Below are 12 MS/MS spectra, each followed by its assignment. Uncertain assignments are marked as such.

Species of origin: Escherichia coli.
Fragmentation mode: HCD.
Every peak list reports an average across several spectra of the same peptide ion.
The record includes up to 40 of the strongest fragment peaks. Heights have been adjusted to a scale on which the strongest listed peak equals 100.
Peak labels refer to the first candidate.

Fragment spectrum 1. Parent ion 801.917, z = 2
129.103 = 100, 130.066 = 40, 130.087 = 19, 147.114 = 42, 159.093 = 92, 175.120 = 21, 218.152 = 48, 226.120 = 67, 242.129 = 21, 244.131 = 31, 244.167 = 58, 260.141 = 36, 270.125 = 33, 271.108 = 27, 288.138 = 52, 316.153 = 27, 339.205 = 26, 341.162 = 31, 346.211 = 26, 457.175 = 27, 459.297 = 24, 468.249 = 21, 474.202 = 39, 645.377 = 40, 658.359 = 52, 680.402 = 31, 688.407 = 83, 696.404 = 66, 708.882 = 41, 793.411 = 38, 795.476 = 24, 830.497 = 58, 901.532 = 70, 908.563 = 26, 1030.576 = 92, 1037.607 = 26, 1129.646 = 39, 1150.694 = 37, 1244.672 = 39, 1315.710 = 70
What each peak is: y1-H2O (129.103), y1-NH3 (130.087), y1 (147.114), imm W (159.093), y2 (218.152), a2 (260.141), b2-H2O (270.125), b2 (288.138), b3-H2O (341.162), y3 (346.211), y4 (459.297), b4 (474.202), y5 (645.377), y12++ (658.359), y13++ (708.882), precursor-NH3++ (793.411), y7 (830.497), y8 (901.532), y9 (1030.576), y10 (1129.646), y11 (1244.672), y12 (1315.710)
Candidate sequences: {"WTADVEAGKWLQAK": "confident, 99%"}
Calculated monoisotopic mass: 1601.8202 Da; Cleavages seen: 12 of 13; Protein: DNA polymerase I (polA, P00582); Protein positions: 287-300

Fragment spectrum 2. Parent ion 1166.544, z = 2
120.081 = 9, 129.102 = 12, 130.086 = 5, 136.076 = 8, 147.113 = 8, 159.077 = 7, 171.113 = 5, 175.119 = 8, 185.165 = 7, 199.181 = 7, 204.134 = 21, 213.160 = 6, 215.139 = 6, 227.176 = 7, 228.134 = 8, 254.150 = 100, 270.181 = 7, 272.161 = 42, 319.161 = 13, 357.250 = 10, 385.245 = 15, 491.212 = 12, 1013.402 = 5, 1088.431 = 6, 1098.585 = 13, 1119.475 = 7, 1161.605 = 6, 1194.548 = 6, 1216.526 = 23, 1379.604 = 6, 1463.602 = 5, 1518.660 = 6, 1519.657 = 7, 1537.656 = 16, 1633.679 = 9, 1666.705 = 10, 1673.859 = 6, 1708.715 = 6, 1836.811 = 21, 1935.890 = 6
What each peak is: imm F (120.081), y1-H2O (129.102), y1-NH3 (130.086), imm Y (136.076), y1 (147.113), b2 (159.077), internal-LV-CO (185.165), internal-LL-CO (199.181), y2 (204.134), internal-LV (213.160), internal-TL (215.139), internal-LL (227.176), b3-H2O (254.150), internal-LVG (270.181), b3 (272.161), y3 (319.161), a4 (357.250), b4 (385.245), y5 (491.212), y11 (1194.548)
Candidate sequences: {"GTLLVGM[Oxidation]EGTYPPFSFQGDDGK": "fairly confident, 90%"}
Calculated monoisotopic mass: 2331.0729 Da; Cleavages seen: 8 of 21

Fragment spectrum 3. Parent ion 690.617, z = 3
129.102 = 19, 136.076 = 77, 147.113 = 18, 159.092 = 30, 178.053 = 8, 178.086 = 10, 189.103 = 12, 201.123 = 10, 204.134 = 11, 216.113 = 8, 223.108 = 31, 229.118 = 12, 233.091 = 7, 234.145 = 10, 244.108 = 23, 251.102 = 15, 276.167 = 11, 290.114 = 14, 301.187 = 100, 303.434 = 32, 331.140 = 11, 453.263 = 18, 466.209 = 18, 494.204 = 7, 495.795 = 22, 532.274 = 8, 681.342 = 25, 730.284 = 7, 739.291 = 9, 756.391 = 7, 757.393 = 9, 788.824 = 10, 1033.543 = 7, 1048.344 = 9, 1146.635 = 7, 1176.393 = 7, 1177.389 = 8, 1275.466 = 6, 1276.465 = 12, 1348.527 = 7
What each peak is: y1-H2O (129.102), imm Y (136.076), y1 (147.113), imm W (159.092), internal-VE-CO (201.123), y2 (204.134), internal-GW-CO (216.113), a2 (223.108), internal-VE (229.118), b2-H2O (233.091), internal-GW (244.108), b2 (251.102), b3-H2O (290.114), y3 (301.187), internal-SGW (331.140), a4 (466.209), b4 (494.204), y13-H2O++ (730.284), y13++ (739.291), y14++ (788.824), y12 (1348.527)
Candidate sequences: {"YSGWVEASDN[Deamidated]DEHYDPGK": "fairly confident, 90%"}
Calculated monoisotopic mass: 2068.8286 Da; Cleavages seen: 7 of 17

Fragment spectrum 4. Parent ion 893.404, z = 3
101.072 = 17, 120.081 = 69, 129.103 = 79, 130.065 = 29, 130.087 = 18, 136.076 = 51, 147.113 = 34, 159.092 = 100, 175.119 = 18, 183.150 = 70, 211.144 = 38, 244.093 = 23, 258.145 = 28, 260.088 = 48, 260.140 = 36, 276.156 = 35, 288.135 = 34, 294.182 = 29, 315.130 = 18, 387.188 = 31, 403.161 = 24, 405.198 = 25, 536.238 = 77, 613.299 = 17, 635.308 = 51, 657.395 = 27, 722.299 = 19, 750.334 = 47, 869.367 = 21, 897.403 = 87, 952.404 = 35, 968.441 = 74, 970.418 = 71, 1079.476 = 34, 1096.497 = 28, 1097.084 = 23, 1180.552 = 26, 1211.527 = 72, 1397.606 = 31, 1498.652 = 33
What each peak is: imm Q (101.072), imm F (120.081), y1-H2O (129.103), y1-NH3 (130.087), imm Y (136.076), y1 (147.113), imm W (159.092), internal-PI-CO (183.150), internal-PI (211.144), internal-DQ (244.093), y2-H2O (258.145), internal-TW-CO (260.140), y2 (276.156), internal-TW (288.135), internal-DQA (315.130), y3-H2O (387.188), internal-TWD (403.161), y3 (405.198), b4 (536.238), internal-PITWD (613.299), y5 (635.308), b6 (722.299), y6 (750.334), b7 (869.367), y7 (897.403), b8-H2O (952.404), y8 (968.441), b8 (970.418), y9-NH3 (1079.476), y9 (1096.497), b10 (1180.552), y10 (1211.527), y11 (1397.606), y12 (1498.652)
Candidate sequences: {"YDKEGEFTPITWDQAFDVMEEK": "confident, 99%"}
Calculated monoisotopic mass: 2677.1894 Da; Cleavages seen: 15 of 21; Protein: Periplasmic nitrate reductase (napA, P33937); Protein positions: 109-130

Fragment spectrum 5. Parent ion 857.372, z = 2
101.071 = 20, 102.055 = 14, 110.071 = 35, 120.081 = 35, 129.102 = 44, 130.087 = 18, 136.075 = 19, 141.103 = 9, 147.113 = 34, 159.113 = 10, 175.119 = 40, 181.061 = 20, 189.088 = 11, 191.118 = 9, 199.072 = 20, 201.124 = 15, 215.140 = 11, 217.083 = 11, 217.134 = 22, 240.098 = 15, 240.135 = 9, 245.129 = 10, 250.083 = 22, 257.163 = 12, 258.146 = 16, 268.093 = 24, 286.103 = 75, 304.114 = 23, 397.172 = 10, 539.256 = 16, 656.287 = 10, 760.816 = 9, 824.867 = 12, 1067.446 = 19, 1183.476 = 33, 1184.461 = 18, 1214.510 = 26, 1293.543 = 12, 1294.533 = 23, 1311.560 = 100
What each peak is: imm Q (101.071), a1 (102.055), imm F (120.081), y1-H2O (129.102), y1-NH3 (130.087), imm Y (136.075), y1 (147.113), a2 (189.088), b2-H2O (199.072), b2 (217.083), internal-PF-CO (217.134), internal-PF (245.129), y2-H2O (257.163), y2-NH3 (258.146), b3-H2O (286.103), b3 (304.114), y10++ (656.287), y8 (1067.446), y9 (1214.510)
Candidate sequences: {"ESSVPFSYYDNQQK with a sodium ion in place of a proton (+21.982 Da) (unlocalised)": "confident, 99%"}
Protein: Glutamate/aspartate import solute-binding protein (gltI, P37902); Protein positions: 48-61

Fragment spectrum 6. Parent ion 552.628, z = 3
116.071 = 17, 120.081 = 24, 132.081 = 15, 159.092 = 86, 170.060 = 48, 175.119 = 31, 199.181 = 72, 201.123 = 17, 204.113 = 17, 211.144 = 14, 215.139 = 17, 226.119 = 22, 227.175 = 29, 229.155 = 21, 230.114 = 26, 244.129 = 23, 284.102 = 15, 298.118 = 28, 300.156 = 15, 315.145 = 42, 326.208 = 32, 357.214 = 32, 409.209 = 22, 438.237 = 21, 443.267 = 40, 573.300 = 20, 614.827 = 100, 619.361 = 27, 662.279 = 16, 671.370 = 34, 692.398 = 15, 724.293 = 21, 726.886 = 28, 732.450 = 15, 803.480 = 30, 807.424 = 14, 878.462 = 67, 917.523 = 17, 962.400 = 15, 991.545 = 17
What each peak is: imm W (159.092), y1 (175.119), b2-NH3 (298.118), b2 (315.145), y8++ (443.267), y11++ (614.827), y12++ (671.370), y13-NH3++ (726.886)
Candidate sequences: {"WQIPMDAGVVLRDR": "fairly confident, 90%"}
Calculated monoisotopic mass: 1654.8613 Da; Cleavages seen: 4 of 13; Protein: o-succinylbenzoate synthase (menC, P29208); Protein positions: 9-22

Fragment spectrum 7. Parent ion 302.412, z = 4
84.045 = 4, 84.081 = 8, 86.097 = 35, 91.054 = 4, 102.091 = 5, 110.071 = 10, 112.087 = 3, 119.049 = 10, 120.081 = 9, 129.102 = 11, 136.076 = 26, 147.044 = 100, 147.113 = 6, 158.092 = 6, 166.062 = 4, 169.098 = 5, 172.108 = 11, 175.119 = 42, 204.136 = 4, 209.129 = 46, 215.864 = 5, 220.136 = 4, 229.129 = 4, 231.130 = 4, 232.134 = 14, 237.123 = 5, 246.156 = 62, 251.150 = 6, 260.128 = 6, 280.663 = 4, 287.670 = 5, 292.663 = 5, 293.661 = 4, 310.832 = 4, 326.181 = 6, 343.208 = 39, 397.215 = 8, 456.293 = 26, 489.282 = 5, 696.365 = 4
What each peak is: imm E-H2O (84.045), imm K-NH3 (84.081), imm L/I (86.097), imm H (110.071), imm R-NH3 (112.087), imm Y (136.076), y1-NH3 (158.092), y1 (175.119), y7+++ (310.832), y6++ (397.215), y5 (696.365)
Candidate sequences: {"YLHPTEYKR": "confident, 99%"}
Calculated monoisotopic mass: 1205.6193 Da; Cleavages seen: 4 of 8; Protein: GTP pyrophosphokinase (relA, P0AG20); Protein positions: 205-213

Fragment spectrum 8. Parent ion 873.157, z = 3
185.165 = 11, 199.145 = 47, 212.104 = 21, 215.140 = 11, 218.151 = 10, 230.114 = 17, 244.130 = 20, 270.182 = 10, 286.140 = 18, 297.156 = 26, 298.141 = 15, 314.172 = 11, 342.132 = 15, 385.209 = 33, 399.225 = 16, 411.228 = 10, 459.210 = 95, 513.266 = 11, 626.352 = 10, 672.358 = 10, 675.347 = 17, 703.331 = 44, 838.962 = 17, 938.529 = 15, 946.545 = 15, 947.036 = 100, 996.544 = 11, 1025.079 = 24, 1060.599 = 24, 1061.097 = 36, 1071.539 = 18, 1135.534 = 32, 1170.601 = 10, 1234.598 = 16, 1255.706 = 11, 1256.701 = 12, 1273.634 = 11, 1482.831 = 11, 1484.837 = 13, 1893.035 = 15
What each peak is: b2 (199.145), y2 (218.151), b3 (270.182), internal-VAD (286.140), internal-PAQ (297.156), internal-IAE (314.172), b4 (385.209), internal-VADI (399.225), b7 (626.352), y6 (672.358), y17++ (947.036), y19++ (1025.079), y20++ (1060.599), y20++ M+1 (1061.097), y11 (1255.706), y11 M+1 (1256.701), y17 (1893.035)
Candidate sequences: {"VVADIAGVPAQIN[Deamidated]IAEVRKPELDAK": "tentative, 50%", "VVADIAGVPAQ[Deamidated]INIAEVRKPELDAK": "doubtful, 35%"}
Too few site-determining ions to place the modification firmly.
Protein: Small ribosomal subunit protein uS3 (rpsC, P0A7V3); Protein positions: 90-114

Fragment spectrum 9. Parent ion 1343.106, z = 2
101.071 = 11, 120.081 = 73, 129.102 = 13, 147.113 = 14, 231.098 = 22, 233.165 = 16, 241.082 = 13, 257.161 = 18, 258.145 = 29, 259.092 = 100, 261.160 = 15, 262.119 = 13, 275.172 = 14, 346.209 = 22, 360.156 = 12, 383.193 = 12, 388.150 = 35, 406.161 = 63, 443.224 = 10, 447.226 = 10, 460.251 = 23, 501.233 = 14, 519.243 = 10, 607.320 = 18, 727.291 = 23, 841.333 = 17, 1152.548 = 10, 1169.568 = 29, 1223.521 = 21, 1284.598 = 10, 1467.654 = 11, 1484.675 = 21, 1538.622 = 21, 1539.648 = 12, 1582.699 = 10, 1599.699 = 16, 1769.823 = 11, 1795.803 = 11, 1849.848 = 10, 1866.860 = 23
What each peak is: imm Q (101.071), imm F (120.081), y1-H2O (129.102), y1 (147.113), a2 (231.098), internal-FL-CO (233.165), b2-H2O (241.082), y2-H2O (257.161), y2-NH3 (258.145), b2 (259.092), internal-FL (261.160), internal-FN (262.119), y2 (275.172), y3 (346.209), internal-PGID (383.193), b3-H2O (388.150), b3 (406.161), y4-NH3 (443.224), internal-FLAD (447.226), y4 (460.251), b4-H2O (501.233), b4 (519.243), y5 (607.320), y11 (1284.598), y13-NH3 (1467.654), y13 (1484.675), b14 (1538.622), b14 M+1 (1539.648), y14 (1599.699), y17-NH3 (1849.848), y17 (1866.860)
Candidate sequences: {"EEFLADNPGIDAEDANVQQFNAQK with a sodium ion in place of a proton (+21.982 Da) (unlocalised)": "confident, 99%"}
Protein: Acidic protein MsyB (msyB, P25738); Protein positions: 16-39

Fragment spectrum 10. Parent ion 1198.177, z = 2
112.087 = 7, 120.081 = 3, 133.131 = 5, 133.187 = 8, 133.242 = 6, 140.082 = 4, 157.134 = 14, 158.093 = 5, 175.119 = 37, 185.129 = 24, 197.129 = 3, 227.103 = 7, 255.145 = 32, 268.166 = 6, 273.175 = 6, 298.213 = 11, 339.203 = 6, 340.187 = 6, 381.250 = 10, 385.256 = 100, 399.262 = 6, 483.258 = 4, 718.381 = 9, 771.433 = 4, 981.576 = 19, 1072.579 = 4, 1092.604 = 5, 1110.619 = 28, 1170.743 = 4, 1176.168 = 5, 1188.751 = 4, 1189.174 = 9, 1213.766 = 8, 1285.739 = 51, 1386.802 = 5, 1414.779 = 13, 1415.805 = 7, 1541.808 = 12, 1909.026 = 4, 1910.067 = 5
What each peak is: imm R-NH3 (112.087), a2 (157.134), y1-NH3 (158.093), y1 (175.119), b2 (185.129), internal-EP (227.103), y2-NH3 (255.145), b3 (298.213), internal-EPL (340.187), b4-H2O (381.250), y3 (385.256), b4 (399.262), y4-NH3 (483.258), b7 (718.381), y7 (771.433), y9 (981.576), y10-H2O (1092.604), y10 (1110.619), precursor-H2O++ (1189.174), b12 (1285.739), a13 (1386.802), b13 (1414.779), b13 M+1 (1415.805), y17-NH3 (1909.026)
Candidate sequences: {"ALLTAPELLLLDEPLASLDIPR plus a sodium ion in place of a proton (+21.982 Da), site not determined": "fairly confident, 90%"}
Protein: Molybdenum import ATP-binding protein ModC (modC, P09833); Protein positions: 142-163

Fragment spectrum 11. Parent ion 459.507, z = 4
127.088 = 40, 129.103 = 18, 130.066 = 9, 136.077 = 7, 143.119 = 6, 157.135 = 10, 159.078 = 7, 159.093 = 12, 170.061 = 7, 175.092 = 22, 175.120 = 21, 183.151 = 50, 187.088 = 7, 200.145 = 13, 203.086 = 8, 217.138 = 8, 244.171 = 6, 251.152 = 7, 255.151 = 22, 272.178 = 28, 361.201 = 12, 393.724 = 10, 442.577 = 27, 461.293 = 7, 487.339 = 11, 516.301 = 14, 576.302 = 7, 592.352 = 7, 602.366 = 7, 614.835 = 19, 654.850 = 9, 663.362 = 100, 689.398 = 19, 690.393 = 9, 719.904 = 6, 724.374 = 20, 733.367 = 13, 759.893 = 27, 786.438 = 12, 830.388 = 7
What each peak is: imm Y (136.077), imm W (159.093), y1 (175.120), a2 (272.178), y12+++ (442.577), y11++ (614.835), y12-NH3++ (654.850), y12++ (663.362), y13++ (719.904), b14-H2O++ (786.438)
Candidate sequences: {"WLPLPGGLRGHEYLAR": "fairly confident, 90%"}
Calculated monoisotopic mass: 1834.0002 Da; Cleavages seen: 4 of 15; Protein: CDP-diacylglycerol pyrophosphatase (cdh, P06282); Protein positions: 165-180

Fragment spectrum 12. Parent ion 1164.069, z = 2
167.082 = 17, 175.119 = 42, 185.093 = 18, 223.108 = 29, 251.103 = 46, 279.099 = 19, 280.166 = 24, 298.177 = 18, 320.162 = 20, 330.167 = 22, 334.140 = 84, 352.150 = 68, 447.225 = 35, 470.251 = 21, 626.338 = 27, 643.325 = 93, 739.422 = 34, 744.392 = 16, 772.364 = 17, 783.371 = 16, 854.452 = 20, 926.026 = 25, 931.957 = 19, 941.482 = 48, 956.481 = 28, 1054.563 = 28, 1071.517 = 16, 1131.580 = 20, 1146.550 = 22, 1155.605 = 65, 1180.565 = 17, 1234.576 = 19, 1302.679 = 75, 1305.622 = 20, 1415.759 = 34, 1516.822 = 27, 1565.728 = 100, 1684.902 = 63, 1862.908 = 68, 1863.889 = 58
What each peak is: y1 (175.119), a2 (251.103), b2 (279.099), y4 (470.251), y6 (626.338), y12-NH3++ (643.325), y7 (739.422), y8 (854.452), y9 (941.482), y10 (1054.563), y11 (1155.605), y12 (1302.679), y13 (1415.759), y14 (1516.822), y16 (1684.902)
Candidate sequences: {"YDYSNPATLFTLSDIGVSAHR": "confident, 99%"}
Calculated monoisotopic mass: 2326.1230 Da; Cleavages seen: 13 of 20; Protein: Alpha-2-macroglobulin (yfhM, P76578); Protein positions: 278-298